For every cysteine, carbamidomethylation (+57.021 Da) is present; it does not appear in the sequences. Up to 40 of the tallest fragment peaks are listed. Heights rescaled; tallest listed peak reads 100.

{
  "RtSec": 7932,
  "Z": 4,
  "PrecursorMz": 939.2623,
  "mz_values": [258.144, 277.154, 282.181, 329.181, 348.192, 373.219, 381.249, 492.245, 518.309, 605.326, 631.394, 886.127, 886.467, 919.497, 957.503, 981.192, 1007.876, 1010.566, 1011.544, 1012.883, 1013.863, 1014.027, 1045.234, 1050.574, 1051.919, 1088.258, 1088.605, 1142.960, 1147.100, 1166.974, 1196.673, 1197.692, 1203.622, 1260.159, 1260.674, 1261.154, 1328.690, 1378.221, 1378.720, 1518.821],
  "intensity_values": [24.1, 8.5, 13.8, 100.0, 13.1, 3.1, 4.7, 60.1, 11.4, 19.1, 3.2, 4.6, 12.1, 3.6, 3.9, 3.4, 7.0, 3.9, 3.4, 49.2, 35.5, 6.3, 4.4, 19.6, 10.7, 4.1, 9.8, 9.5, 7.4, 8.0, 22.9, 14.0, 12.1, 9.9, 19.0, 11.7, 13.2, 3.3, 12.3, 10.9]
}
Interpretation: (+43.01)-TLAYLLPAIVHINHQPYLERGDGPICLVLAPTR
ID confidence: probable, 90%
Mods: carbamylation on the N-terminus; Molecular formula: C171H273N47O46S; Theoretical neutral mass: 3753.0189 Da; Explained intensity: 72%; Backbone bonds with an ion: 12 of 32; Protein's organism: Homo sapiens; Precursor neutral mass: 3753.020 Da; Order taken from the database: T1-L2, P7-I9, N13-Q15, P16-D22, G23-A30, P31-R33
Fragment matches: 258.144 b2, 277.154 int YL, 282.181 int LPA, 329.181 b3, 348.192 int LAY, 373.219 y3, 381.249 int PAIV, 492.245 b4, 518.309 int PAIVH, 605.326 b5, 631.394 int PAIVHI, 886.127 y23+++, 886.467 y23+++ 13C, 1012.883 y27+++, 1014.027 y18++, 1050.574 y28+++, 1088.258 y29+++, 1196.673 y11, 1203.622 y21++, 1260.159 y22++, 1328.690 y23++, 1378.221 y24++, 1518.821 y27++

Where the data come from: Sample origin: Homo sapiens. The sample: material: cultured cells; fraction: HILIC fraction 12. Protease used: trypsin. Fragmentation mode: HCD.